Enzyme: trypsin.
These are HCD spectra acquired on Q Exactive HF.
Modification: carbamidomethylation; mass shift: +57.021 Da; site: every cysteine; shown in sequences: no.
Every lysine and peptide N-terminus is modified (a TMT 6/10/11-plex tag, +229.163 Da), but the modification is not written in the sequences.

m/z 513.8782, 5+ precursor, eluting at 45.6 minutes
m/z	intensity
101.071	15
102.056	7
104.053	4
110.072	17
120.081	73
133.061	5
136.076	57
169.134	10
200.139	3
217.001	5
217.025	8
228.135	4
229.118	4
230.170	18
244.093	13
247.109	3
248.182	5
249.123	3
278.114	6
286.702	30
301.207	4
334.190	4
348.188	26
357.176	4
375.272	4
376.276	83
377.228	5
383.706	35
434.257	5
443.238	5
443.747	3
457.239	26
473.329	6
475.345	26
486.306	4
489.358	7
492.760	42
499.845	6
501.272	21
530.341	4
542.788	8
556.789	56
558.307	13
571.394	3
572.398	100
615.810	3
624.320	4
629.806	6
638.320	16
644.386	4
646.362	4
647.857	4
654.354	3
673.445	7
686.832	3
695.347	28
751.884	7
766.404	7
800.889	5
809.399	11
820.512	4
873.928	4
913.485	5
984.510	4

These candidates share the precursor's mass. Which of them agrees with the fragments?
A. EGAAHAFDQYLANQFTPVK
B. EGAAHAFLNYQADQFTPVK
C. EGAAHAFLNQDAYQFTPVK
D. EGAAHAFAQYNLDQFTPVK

Answer: D
b and y ions matched to peaks: 13 for A, 14 for B, 13 for C and 18 for D.

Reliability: 0.99
Fragment annotation:
101.071	imm(Q)
102.056	imm(E)
110.072	imm(H)
120.081	imm(F)
136.076	imm(Y)
200.139	internal-NL-CO
228.135	internal-NL
229.118	internal-LD
230.170	whole tag
244.093	internal-DQ
249.123	internal-FT
278.114	internal-YN
286.702	y3++
348.188	b5++
357.176	internal-LDQ
376.276	y1
383.706	b6++
457.239	b7++
475.345	y2
492.760	b8++
556.789	b9++
558.307	b4
572.398	y3
629.806	b10-NH3++
638.320	b10++
673.445	y4
686.832	b11-NH3++
695.347	b11++
751.884	b12++
766.404	b6
800.889	b13-NH3++
809.399	b13++
820.512	y5
984.510	b8